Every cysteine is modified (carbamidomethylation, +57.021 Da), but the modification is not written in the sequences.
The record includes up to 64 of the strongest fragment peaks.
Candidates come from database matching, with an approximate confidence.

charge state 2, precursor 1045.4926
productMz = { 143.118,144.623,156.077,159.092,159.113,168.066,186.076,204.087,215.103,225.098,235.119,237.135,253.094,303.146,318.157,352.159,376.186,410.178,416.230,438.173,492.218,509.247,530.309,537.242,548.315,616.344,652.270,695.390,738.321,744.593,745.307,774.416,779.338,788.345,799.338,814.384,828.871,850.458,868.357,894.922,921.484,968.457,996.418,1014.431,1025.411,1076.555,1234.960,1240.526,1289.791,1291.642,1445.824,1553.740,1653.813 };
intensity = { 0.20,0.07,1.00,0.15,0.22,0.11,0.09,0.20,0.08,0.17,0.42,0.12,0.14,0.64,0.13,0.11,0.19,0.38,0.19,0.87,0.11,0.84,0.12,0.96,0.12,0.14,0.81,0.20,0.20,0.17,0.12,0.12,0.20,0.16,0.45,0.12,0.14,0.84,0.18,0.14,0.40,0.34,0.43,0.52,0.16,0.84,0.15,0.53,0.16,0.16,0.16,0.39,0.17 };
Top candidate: GQDHVDFSQPEPHTVLFH
How sure: secure
Molecular formula: C94H132N26O29; Theoretical neutral mass: 2088.9654 Da; Precursor mass error: +2.5 ppm; Backbone bonds with an ion: 11 of 17; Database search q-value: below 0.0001; From protein: Semaphorin-7A (Sema7a, Q9QUR8); Location: 60-77; Protein's organism: Mus musculus; Precursor neutral mass: 2088.971 Da
Fragment assignments:
156.08	y1
215.10	int. VD
225.10	int. DH-CO
235.12	int. PH
237.14	int. HV
253.09	int. DH
303.15	y2
352.16	int. DHV
410.18	a4
416.23	y3
438.17	b4
509.25	a5
537.24	b5
616.34	y5
652.27	b6
695.39	int. PHTVLF
779.34	b14-H2O 2+
788.35	b14 2+
799.34	b7
828.87	b15-H2O 2+
850.46	y7
868.36	b8-H2O
996.42	b9-H2O
1014.43	b9
1076.56	y9
1240.53	b11
1291.64	y11
1553.74	y13

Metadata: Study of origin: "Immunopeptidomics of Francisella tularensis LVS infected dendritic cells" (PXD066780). Enzyme field: none; sample not digested. Recorded on Q Exactive.